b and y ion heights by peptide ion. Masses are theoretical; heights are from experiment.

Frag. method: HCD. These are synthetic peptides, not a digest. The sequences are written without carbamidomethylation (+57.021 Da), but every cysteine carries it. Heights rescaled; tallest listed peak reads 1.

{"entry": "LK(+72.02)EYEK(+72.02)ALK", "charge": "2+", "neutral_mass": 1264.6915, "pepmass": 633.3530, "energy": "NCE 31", "mz_values": [147.113,260.197,314.207,331.234,368.182,443.250,476.753,531.350,560.300,576.811,660.393,735.356,823.456,935.472,952.499,1006.509,1119.593,1152.615], "intensity_values": [0.555,0.113,0.581,0.174,0.008,0.160,0.004,0.118,0.056,0.081,0.157,0.015,0.497,0.126,1.000,0.077,0.023,0.137], "ann": ["y(1)","y(2)","b(2)","y(3)","b(5) 2+","b(3)","y(7) 2+","y(4)","b(8) 2+","y(8) 2+","y(5)","b(5)","y(6)","b(6)","y(7)","b(7)","b(8)","y(8)"]}

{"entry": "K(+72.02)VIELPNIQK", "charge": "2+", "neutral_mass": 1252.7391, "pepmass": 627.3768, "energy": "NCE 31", "mz_values": [147.113,275.171,300.192,328.205,376.731,388.255,413.276,477.785,502.298,542.318,599.351,655.403,712.435,841.478,866.498,954.562,979.582,1053.630,1107.641], "intensity_values": [0.222,0.149,0.890,0.004,0.014,0.141,0.267,0.014,0.097,0.233,0.926,0.098,0.333,0.430,0.076,1.000,0.039,0.135,0.027], "ann": ["y(1)","y(2)","b(2)","b(5) 2+","b(6) 2+","y(3)","b(3)","y(8) 2+","y(4)","b(4)","y(5)","b(5)","y(6)","y(7)","b(7)","y(8)","b(8)","y(9)","b(9)"]}

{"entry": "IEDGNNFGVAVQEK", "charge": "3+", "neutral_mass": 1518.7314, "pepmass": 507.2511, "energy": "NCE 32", "mz_values": [147.113,243.134,252.145,276.155,287.663,358.161,404.214,415.182,439.243,503.282,529.225,553.285,574.320,639.310,643.268,673.388,730.409,847.358,877.478,946.427,1244.591], "intensity_values": [0.421,0.180,0.042,0.234,0.012,0.154,0.195,0.055,0.008,0.392,0.126,0.086,1.000,0.039,0.376,0.319,0.712,0.058,0.127,0.007,0.004], "ann": ["y(1)","b(2)","y(4) 2+","y(2)","y(5) 2+","b(3)","y(3)","b(4)","y(8) 2+","y(4)","b(5)","y(10) 2+","y(5)","y(12) 2+","b(6)","y(6)","y(7)","b(8)","y(8)","b(9)","b(12)"]}